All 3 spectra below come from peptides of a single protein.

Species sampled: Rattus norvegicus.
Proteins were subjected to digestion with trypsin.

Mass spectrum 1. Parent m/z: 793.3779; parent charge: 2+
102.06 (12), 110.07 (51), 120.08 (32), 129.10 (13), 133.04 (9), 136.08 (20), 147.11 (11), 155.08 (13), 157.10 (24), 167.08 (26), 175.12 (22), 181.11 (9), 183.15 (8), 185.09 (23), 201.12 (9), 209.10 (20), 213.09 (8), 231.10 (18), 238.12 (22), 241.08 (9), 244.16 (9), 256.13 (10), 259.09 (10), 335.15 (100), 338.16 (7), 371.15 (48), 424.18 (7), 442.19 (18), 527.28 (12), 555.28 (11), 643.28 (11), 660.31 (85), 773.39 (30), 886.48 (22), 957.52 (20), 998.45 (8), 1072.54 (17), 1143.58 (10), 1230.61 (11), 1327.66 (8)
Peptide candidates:
  EEPSADALLPIDC(+57.02)R: confident, 99%
What each peak is:
102.06  a(1)+
133.04  imm(C(cam))
157.10  internal-PS-CO
167.08  internal-PS-H2O
175.12  y(1)+
185.09  internal-PS
231.10  a(2)+
238.12  internal-PSA-H2O
241.08  b(2)-H2O+
256.13  internal-PSA
259.09  b(2)+
335.15  y(2)+
371.15  internal-PSAD
442.19  internal-PSADA
555.28  internal-PSADAL
643.28  y(5)-NH3+
660.31  y(5)+
773.39  y(6)+
886.48  y(7)+
957.52  y(8)+
1072.54  y(9)+
1143.58  y(10)+
1230.61  y(11)+
1327.66  y(12)+

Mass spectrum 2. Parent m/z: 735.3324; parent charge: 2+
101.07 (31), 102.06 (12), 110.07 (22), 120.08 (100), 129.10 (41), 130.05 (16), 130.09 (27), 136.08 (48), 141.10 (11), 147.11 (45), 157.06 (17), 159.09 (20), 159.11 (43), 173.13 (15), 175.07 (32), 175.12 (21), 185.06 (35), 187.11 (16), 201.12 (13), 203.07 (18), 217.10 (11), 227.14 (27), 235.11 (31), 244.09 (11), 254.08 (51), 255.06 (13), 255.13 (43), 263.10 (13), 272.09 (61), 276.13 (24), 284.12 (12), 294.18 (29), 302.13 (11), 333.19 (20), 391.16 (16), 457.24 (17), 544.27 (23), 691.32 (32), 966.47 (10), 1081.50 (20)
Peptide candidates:
  DSSVDFQFSYFK: confident, 99%
What each peak is:
101.07  imm(Q)
120.08  imm(F)
129.10  y(1)-H2O+
130.09  y(1)-NH3+
136.08  imm(Y)
147.11  y(1)+
159.11  internal-SV-CO
175.07  a(2)+
185.06  b(2)-H2O+
187.11  internal-SV
203.07  b(2)+
217.10  internal-FS-H2O
235.11  internal-FS
263.10  internal-DF
272.09  b(3)-H2O+
276.13  internal-FQ
284.12  internal-SVD-H2O
294.18  y(2)+
302.13  internal-SVD
391.16  internal-DFQ
457.24  y(3)+
544.27  y(4)+
966.47  y(7)+
1081.50  y(8)+

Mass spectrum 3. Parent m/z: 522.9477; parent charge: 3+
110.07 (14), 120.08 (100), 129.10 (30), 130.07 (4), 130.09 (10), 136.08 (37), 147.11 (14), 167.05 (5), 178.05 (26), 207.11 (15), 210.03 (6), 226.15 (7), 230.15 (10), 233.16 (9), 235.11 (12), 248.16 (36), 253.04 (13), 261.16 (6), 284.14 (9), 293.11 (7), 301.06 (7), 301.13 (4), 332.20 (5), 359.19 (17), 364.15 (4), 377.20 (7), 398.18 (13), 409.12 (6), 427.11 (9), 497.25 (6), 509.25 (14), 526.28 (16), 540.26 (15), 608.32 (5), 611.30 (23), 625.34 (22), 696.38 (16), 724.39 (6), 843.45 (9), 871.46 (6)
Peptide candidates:
  KPWNVAFLAYETK: confident, 99%
What each peak is:
120.08  imm(F)
129.10  y(1)-H2O+
130.09  y(1)-NH3+
136.08  imm(Y)
147.11  y(1)+
207.11  internal-AY-CO
226.15  b(2)+
230.15  y(2)-H2O+
233.16  internal-FL-CO
235.11  internal-AY
248.16  y(2)+
261.16  internal-FL
284.14  internal-PW
293.11  internal-YE
301.13  internal-WN
332.20  internal-AFL
359.19  y(3)-H2O+
364.15  internal-AYE
377.20  y(3)+
398.18  internal-PWN
497.25  internal-PWNV
509.25  b(4)-NH3+
526.28  b(4)+
540.26  y(4)+
608.32  b(5)-NH3+
611.30  y(5)+
625.34  b(5)+
696.38  b(6)+
724.39  y(6)+
843.45  b(7)+
871.46  y(7)+

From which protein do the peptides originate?
Complement component C9 (C9, Q62930).

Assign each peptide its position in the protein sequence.
EEPSADALLPIDCR (29-42), KPWNVAFLAYETK (193-205), DSSVDFQFSYFK (267-278).

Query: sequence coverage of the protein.
The covered part amounts to 39 of 554 residues (7%).